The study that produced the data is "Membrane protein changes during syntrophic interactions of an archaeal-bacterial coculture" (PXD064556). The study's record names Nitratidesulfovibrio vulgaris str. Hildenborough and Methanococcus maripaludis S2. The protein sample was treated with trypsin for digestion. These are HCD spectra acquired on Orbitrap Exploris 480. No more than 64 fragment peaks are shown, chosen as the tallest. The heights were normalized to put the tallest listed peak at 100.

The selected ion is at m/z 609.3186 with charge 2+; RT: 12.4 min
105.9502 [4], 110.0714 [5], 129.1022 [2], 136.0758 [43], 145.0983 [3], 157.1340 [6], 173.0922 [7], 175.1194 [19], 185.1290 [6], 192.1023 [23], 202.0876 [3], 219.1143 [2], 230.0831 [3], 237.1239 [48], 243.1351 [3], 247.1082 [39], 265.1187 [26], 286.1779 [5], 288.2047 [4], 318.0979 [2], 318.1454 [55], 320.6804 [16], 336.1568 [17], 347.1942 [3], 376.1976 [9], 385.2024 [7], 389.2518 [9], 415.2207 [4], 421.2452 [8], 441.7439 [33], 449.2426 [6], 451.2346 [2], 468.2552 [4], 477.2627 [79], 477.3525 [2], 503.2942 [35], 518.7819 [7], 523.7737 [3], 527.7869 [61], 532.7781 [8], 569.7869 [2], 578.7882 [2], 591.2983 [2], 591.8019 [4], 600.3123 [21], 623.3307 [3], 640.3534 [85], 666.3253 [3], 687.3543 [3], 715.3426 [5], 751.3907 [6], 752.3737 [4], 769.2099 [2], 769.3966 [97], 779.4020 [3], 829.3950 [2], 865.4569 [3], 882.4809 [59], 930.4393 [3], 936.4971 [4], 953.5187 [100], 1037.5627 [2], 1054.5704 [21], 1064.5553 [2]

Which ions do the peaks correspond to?
110.0714  H immonium
136.0758  Y immonium
145.0983  int(TA-CO)
157.1340  int(AL-CO)
173.0922  int(TA)
175.1194  y1
185.1290  int(AL)
237.1239  a2
243.1351  int(LE)
247.1082  b2-H2O
265.1187  b2
286.1779  int(TAL)
288.2047  y2
318.1454  b3-H2O
320.6804  y5^2+
336.1568  b3
376.1976  y6-H2O^2+
385.2024  y6^2+
389.2518  y3
415.2207  int(TALE)
421.2452  a4
441.7439  y7^2+
449.2426  b4
451.2346  int(ALEH)
468.2552  y8-H2O^2+
477.2627  y8^2+
503.2942  y4
518.7819  y9-H2O^2+
527.7869  y9^2+
600.3123  p-H2O^2+
623.3307  y5-NH3
640.3534  y5
715.3426  b6
751.3907  y6-H2O
752.3737  y6-NH3
769.3966  y6
865.4569  y7-NH3
882.4809  y7
930.4393  b8
936.4971  y8-NH3
953.5187  y8
1054.5704  y9

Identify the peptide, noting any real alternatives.
YTALEHNTIR, probability 99%

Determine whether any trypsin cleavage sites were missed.
Zero missed sites.